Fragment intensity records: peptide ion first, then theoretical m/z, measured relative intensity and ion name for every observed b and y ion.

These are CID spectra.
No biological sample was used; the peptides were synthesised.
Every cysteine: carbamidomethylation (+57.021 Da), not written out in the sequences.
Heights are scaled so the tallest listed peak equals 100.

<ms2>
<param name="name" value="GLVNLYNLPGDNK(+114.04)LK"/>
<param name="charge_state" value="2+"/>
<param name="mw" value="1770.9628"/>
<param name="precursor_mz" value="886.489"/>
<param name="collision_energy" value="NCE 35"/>
<Mz>260.197 270.181 384.224 443.243 497.308 499.785 502.335 556.807 616.378 638.338 660.372 694.880 731.405 751.902 756.894 774.414 788.426 801.436 813.436 857.978 984.551 998.563 1041.573 1112.606 1156.600 1270.643 1275.669 1388.753 1502.796 1512.781 1601.865 1625.865</Mz>
<rel_int>1 3 7 2 16 3 14 2 72 3 19 8 19 27 51 14 23 23 15 10 11 55 2 100 13 6 59 9 3 5 1 6</rel_int>
<label>"y2" "b3" "b4" "y7++" "b5" "y8++" "y3" "y9++" "y4" "y10++" "b6" "y11++" "y5" "y12++" "b13++" "b7" "y6" "y13++" "b14++" "y14++" "b9" "y8" "b10" "y9" "b11" "b12" "y10" "y11" "y12" "b13" "y13" "b14"</label>
</ms2>

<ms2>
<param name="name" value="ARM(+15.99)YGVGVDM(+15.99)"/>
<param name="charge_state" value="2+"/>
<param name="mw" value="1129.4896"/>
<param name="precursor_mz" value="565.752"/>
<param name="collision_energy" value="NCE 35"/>
<Mz>166.053 228.146 281.080 347.671 375.181 376.181 380.149 425.716 437.170 483.229 530.234 536.238 538.244 593.260 595.266 694.334 751.356 756.323 850.424 903.359 965.451</Mz>
<rel_int>6 3 77 3 5 2 6 3 68 8 2 14 21 16 13 100 13 5 88 4 31</rel_int>
<label>"y1" "b2" "y2" "b6++" "b3" "b7++" "y3" "b8++" "y4" "b9++" "y9++" "y5" "b4" "y6" "b5" "b6" "b7" "y7" "b8" "y8" "b9"</label>
</ms2>

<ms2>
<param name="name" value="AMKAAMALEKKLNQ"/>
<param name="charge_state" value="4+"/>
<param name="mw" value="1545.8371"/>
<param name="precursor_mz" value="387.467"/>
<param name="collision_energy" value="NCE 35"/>
<Mz>147.076 203.085 237.131 291.512 302.651 315.191 315.700 331.180 338.169 349.189 358.871 374.203 380.222 402.217 436.764 448.927 459.233 467.597 472.282 473.254 492.607 502.298 523.280 537.802 573.321 604.295 608.840 630.393 643.870 672.887 675.332</Mz>
<rel_int>3 3 3 2 2 5 5 2 3 1 12 5 2 3 23 53 4 3 71 23 100 2 1 23 4 3 7 1 1 2 2</rel_int>
<label>"y1" "b2" "b5++" "y7+++" "b6++" "y8+++" "y5++" "b3" "b7++" "b10+++" "y9+++" "y3" "y6++" "b4" "y7++" "y12+++" "b9++" "b13+++" "y8++" "b5" "y13+++" "y4" "b10++" "y9++" "y10++" "b6" "y11++" "y5" "b12++" "y12++" "b7"</label>
</ms2>

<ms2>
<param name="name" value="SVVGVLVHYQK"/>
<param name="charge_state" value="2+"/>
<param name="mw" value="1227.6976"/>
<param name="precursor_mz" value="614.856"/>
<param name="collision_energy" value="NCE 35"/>
<Mz>187.108 275.171 286.176 343.198 394.227 396.242 438.235 442.266 443.761 472.272 521.806 555.350 571.340 575.294 654.419 674.362 787.446 791.477 886.515 943.536 954.541 1042.604 1082.599</Mz>
<rel_int>4 2 3 6 2 3 21 6 3 18 100 6 3 32 3 30 52 15 10 42 10 20 12</rel_int>
<label>"b2" "y2" "b3" "b4" "y6++" "b8++" "y3" "b5" "y7++" "y8++" "y9++" "b6" "y10++" "y4" "b7" "y5" "y6" "b8" "y7" "y8" "b9" "y9" "b10"</label>
</ms2>

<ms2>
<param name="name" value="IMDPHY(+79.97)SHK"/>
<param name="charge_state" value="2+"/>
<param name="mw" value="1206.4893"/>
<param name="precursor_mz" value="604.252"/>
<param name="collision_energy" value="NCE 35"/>
<Mz>245.132 307.620 360.159 371.204 376.150 419.154 424.676 457.212 482.190 531.199 547.710 614.233 751.292 837.300 848.345 924.332 963.372 1061.391 1094.412</Mz>
<rel_int>4 1 20 5 16 4 100 2 25 5 16 10 5 4 50 5 14 10 2</rel_int>
<label>"b2" "y4++" "b3" "y3" "y5++" "b6++" "y6++" "b4" "y7++" "b8++" "y8++" "y4" "y5" "b6" "y6" "b7" "y7" "b8" "y8"</label>
</ms2>

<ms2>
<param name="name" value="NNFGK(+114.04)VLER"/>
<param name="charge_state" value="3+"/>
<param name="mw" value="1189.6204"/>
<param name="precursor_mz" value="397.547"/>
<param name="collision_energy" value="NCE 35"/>
<Mz>175.119 209.126 229.093 258.661 304.162 338.164 376.162 379.730 387.698 408.240 417.246 433.183 444.240 481.775 508.762 516.314 538.796 675.321 758.452 774.389</Mz>
<rel_int>7 15 51 16 50 24 16 27 55 25 100 6 18 85 2 38 27 6 2 3</rel_int>
<label>"y1" "y3++" "b2" "y4++" "y2" "b5++" "b3" "y5++" "b6++" "y6++" "y3" "b4" "b7++" "y7++" "b8++" "y4" "y8++" "b5" "y5" "b6"</label>
</ms2>

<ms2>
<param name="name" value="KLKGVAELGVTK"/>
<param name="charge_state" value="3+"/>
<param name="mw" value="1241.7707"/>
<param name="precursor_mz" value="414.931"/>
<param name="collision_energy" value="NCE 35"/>
<Mz>147.113 242.186 248.160 259.171 299.208 347.229 359.211 363.729 370.281 404.250 408.745 498.316 501.303 517.334 526.371 548.840 557.845 597.408 646.377 717.414 726.451</Mz>
<rel_int>5 5 15 15 5 10 10 15 5 100 5 5 15 65 15 15 85 5 30 15 5</rel_int>
<label>"y1" "b2" "y2" "y5++" "b6++" "y3" "y7++" "b7++" "b3" "y4" "y8++" "b10++" "y10++" "y5" "b5" "b11++" "y11++" "b6" "y6" "y7" "b7"</label>
</ms2>

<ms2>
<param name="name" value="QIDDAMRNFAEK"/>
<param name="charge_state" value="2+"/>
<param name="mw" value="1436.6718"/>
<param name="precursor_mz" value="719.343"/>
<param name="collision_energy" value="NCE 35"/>
<Mz>483.745 541.258 581.769 598.772 646.290 655.314 966.483 1081.510 1162.531 1196.536 1291.574 1309.620</Mz>
<rel_int>75 100 50 25 100 100 75 50 50 50 50 75</rel_int>
<label>"y8++" "y9++" "b10++" "y10++" "b11++" "y11++" "y8" "y9" "b10" "y10" "b11" "y11"</label>
</ms2>

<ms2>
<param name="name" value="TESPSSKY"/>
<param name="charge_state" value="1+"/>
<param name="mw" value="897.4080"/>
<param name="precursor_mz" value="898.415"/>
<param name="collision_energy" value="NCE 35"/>
<Mz>310.176 318.130 397.208 484.240 502.214 581.293 589.246 668.325 717.341 797.368</Mz>
<rel_int>5 2 13 6 2 76 13 100 28 2</rel_int>
<label>"y2" "b3" "y3" "y4" "b5" "y5" "b6" "y6" "b7" "y7"</label>
</ms2>

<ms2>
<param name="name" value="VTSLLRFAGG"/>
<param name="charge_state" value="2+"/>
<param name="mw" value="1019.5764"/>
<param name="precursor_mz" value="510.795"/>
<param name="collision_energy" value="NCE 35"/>
<Mz>201.123 204.098 288.155 335.716 351.166 367.221 401.239 409.250 410.737 444.769 461.261 473.279 507.267 620.352 670.425 733.436 817.493 820.468 888.530 921.515</Mz>
<rel_int>25 4 2 7 15 3 58 4 17 65 18 39 3 60 34 17 13 100 47 8</rel_int>
<label>"b2" "y3" "b3" "b6++" "y4" "y7++" "b4" "b7++" "y8++" "b8++" "y9++" "b9++" "y5" "y6" "b6" "y7" "b7" "y8" "b8" "y9"</label>
</ms2>